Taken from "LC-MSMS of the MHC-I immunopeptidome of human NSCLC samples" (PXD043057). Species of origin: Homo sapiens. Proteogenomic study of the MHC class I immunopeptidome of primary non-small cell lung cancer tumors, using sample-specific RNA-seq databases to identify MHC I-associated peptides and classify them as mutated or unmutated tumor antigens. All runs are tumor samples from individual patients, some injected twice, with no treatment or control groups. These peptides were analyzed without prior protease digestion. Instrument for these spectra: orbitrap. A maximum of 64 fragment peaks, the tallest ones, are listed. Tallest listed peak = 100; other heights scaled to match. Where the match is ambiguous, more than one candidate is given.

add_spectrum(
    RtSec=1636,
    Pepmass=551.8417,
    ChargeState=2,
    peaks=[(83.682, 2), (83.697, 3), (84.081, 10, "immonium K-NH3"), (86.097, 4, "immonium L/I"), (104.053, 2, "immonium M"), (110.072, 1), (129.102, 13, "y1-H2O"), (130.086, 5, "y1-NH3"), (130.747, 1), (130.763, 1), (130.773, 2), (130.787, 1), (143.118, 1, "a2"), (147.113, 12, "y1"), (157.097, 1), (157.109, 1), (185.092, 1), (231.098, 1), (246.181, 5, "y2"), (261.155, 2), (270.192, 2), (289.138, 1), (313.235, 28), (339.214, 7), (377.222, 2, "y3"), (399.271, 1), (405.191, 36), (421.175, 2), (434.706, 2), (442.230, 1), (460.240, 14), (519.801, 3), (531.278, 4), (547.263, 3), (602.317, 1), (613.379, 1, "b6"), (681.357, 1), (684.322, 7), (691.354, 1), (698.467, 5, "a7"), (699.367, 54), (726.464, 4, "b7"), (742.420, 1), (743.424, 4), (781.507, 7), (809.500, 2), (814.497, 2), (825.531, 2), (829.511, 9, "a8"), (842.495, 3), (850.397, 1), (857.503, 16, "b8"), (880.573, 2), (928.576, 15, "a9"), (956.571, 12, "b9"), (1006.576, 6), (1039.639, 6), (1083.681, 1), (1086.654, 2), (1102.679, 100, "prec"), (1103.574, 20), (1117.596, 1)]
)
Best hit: AVRKSAIMVK
Conf.: 0.90
Close rivals: -
Modifications: none
Molecular formula: C48H91N15O12S
Mass error: -0.4 ppm
Bonds covered: 4 of 9
From protein: Peroxisomal acyl-coenzyme A oxidase 1 (ACOX1, Q15067)
Position in protein: 63-72
Organism: Homo sapiens
Precursor neutral mass: 1101.669 Da
Residues whose order the peaks leave open: A1-A6